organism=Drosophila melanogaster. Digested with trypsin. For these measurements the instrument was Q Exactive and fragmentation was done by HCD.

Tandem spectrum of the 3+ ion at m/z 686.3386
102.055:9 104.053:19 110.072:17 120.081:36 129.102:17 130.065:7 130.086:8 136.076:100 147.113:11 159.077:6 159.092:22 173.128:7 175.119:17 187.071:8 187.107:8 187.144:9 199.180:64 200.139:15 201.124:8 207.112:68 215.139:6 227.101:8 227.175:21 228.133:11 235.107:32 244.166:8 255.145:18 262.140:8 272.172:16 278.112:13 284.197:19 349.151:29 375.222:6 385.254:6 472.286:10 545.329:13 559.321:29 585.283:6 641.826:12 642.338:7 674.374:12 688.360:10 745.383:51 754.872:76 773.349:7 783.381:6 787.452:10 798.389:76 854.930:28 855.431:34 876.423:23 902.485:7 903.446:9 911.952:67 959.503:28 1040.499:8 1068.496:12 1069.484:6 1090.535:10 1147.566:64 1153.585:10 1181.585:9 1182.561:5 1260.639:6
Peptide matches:
1. AYNLSPELSALMGESSLPR + a sodium ion in place of a proton (+21.982 Da) (site open), 90%
Protein: LD45195p (Non2, Q9VZY0)
Peak annotations:
y1 175.119
y2 272.172
y3 385.254
y4 472.286
y5 559.321
y6 688.360
y7 745.383
y8 876.423
y11 1147.566
y14²⁺ 754.872
y15²⁺ 798.389
y16²⁺ 854.930
y17²⁺ 911.952
b2 235.107
b3 349.151
b10 1068.496
b11 1181.585
y2-NH3 255.145
y4-NH3²⁺ 228.133
y17-NH3²⁺ 903.446
a2 207.112
a10 1040.499
a11 1153.585
int(SA) 159.077
int(LS-CO) 173.128
int(GE) 187.071
int(LS) 201.124
int(YN) 278.112
imm(E) 102.055
imm(M) 104.053
imm(Y) 136.076
y16²⁺ 13C 855.431